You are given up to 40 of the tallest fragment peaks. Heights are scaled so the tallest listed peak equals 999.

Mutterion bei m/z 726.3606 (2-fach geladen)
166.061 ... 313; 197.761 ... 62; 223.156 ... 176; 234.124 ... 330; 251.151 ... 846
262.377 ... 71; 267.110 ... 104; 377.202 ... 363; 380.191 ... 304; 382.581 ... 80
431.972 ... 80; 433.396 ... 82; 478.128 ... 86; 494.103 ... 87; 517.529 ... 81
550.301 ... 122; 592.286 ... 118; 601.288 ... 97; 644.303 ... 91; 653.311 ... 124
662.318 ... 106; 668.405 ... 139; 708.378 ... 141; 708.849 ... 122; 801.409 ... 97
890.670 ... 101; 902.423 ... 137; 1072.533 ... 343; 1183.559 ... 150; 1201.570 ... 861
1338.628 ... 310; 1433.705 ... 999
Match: LHEGLHNHHTEK (99%)
Cleavages seen: 7 of 11
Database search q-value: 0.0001
Peptide ends: one end was not made by the enzyme
Fragment ions:
1201.570	y10
251.151	b2
377.202	y3
1072.533	y9
1338.628	y11
380.191	b3
223.156	a2
1183.559	y10-H2O
902.423	y7
653.311	b11²⁺
550.301	b5
592.286	y10-H2O²⁺
267.110	int(HE)
601.288	y10²⁺
801.409	b7
644.303	b11-H2O²⁺

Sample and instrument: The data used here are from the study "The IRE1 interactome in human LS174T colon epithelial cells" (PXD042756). Organism(s): Homo sapiens. Sample details: strain: LS174T; material: colon epithelial cell line. Proteins were proteolysed with trypsin. Spectra from Q Exactive. Processing: isotope clusters collapsed and converted to charge 1; other peaks left as measured.